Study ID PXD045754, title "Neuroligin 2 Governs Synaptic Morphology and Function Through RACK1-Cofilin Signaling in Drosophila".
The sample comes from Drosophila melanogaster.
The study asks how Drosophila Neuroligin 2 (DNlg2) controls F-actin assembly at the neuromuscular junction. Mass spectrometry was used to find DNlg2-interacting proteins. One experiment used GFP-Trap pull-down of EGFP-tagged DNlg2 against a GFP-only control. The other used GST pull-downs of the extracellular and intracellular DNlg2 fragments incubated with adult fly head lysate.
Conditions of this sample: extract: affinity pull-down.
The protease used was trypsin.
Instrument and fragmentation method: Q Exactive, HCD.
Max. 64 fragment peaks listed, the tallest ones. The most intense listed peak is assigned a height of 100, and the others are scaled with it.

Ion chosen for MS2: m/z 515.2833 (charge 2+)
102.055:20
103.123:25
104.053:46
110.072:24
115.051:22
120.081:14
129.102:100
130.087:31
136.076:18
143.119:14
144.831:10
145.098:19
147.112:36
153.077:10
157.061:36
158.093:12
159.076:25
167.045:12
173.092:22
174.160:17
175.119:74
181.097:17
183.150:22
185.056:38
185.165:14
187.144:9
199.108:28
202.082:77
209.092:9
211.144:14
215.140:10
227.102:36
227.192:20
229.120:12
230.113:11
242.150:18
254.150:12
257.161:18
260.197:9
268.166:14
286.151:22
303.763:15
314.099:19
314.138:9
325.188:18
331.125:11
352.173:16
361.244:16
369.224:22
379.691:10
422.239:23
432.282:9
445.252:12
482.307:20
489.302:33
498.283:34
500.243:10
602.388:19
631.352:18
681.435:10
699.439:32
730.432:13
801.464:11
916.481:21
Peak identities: 147.112 y1+ +K | 260.197 y2+ +I | 361.244 y3+ +T | 432.282 y4+ +A | 489.302 y5+ +G | 602.388 y6+ +L | 699.439 y7+ +P | 202.082 b2+ +SN | 331.125 b3+ +E | 129.102 y1-H2O+ | 130.087 y1-NH3+ | 681.435 y7-H2O+ | 185.056 b2-NH3+ | 314.099 b3-NH3+ | 230.113 internal GAT | 242.150 internal LGA | 268.166 internal PLG | 102.055 imm E
Putative peptide: SNEPLGATIK
Assignment confidence: near certain
Monoisotopic mass: 1028.5502 Da | Share of listed intensity explained: 36% | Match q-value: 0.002 | From protein: Menage a trois, isoform C (metro, B7YZF0) | Residues: 147-156 | Taxon: Drosophila melanogaster | Observed mass: 1028.552 Da | Stretches of unproven order: S1-N2